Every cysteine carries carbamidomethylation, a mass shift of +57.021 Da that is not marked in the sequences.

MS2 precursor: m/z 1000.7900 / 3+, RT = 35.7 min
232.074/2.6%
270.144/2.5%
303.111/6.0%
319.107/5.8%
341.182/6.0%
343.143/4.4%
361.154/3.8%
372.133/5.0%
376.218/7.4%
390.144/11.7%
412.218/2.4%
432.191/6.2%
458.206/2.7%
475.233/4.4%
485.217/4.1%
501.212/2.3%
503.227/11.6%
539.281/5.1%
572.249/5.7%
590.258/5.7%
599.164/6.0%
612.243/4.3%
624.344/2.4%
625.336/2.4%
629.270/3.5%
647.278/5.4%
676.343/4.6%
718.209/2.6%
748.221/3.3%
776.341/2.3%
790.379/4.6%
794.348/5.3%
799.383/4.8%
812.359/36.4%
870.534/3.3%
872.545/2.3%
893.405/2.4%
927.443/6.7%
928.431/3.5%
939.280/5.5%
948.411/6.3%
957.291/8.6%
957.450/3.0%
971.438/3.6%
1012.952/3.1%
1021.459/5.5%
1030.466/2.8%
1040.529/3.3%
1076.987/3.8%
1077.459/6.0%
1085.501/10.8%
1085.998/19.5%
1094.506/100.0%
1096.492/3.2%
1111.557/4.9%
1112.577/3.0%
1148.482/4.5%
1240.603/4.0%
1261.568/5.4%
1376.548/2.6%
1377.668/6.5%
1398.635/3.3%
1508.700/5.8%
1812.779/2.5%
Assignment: [Acetyl]-RWQEGNVFSCSVMHEALHNHYTQK, 0.99
Modified residues: acetylation on the N-terminus | Elemental formula: C130H190N40O39S2 | Calculated mass: 2999.3555 Da | Error: -2.5 ppm | Matched intensity: 53% | Backbone bonds with an ion: 12 of 23 | Source protein: Immunoglobulin heavy constant gamma 4 (IGHG4, P01861) | Order not shown by the fragments: R1-N6, V7-F8, S9-V12, T22-K24
Annotation: [(376.218, "y3"), (539.281, "y4"), (270.144, "y4++"), (676.343, "y5"), (790.379, "y6"), (927.443, "y7"), (1040.529, "y8"), (1111.557, "y9"), (1240.603, "y10"), (1377.668, "y11"), (1508.700, "y12"), (971.438, "y16++"), (1094.506, "y18++"), (812.359, "b13++"), (1085.501, "y18-H2O++"), (1085.998, "y18-NH3++"), (1376.548, "b11-NH3"), (501.212, "internal WQEG")]

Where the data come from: Species of origin: Homo sapiens. The sample: material: serum antibodies; clinical group: pemphigus; extract: desmoglein affinity-purified (bound) fraction; method: LC-MS/MS, Q Exactive Plus. Fragmentation: HCD.